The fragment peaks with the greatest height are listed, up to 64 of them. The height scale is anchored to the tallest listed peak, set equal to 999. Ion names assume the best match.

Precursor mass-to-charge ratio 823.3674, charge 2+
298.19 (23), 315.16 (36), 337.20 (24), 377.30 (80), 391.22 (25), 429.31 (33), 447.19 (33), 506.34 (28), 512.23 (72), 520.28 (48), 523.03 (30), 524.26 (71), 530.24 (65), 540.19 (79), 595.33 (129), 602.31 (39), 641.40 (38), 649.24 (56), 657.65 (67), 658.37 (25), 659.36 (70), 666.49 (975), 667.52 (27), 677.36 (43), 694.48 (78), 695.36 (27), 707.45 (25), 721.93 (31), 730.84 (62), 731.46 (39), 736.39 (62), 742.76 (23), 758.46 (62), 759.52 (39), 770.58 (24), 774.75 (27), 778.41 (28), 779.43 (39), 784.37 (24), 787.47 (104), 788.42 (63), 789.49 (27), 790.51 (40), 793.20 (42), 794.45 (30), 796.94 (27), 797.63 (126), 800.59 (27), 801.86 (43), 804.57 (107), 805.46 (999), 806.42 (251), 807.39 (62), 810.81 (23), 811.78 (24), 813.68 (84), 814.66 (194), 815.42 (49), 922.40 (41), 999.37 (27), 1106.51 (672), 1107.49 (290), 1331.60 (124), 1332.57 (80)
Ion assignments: y3 = 391.22, y4 = 520.28, y5 = 649.24, y6 = 736.39, y8 = 922.40, y10 = 1106.51, y12 = 1331.60, y12^2+ = 666.49, y13^2+ = 730.84, b3 = 315.16, b5 = 540.19, b3-NH3 = 298.19, b8-H2O = 805.46, a5 = 512.23, precursor-H2O^2+ = 814.66, b8-H2O M+1 = 806.42, y10 M+1 = 1107.49, y12 M+1 = 1332.57
Possible sequences:
1. ANEPQPSVSSEESER	98%
Modifications: none
Elemental formula: C65H104N20O30
Calculated mass: 1644.7227 Da
Error: -1.5 ppm
Matched intensity: 65%
Bonds covered: 8 of 14
Observed mass: 1644.720 Da

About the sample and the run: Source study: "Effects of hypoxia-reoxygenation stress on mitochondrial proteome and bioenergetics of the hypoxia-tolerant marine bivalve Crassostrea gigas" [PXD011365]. Sampled organism(s): Magallana gigas. Recorded for this sample: material: gill mitochondria; extract: phosphoprotein-enriched mitochondrial proteins. Digestion enzyme: trypsin. The fragment scans are low resolution (about ±0.5 m/z).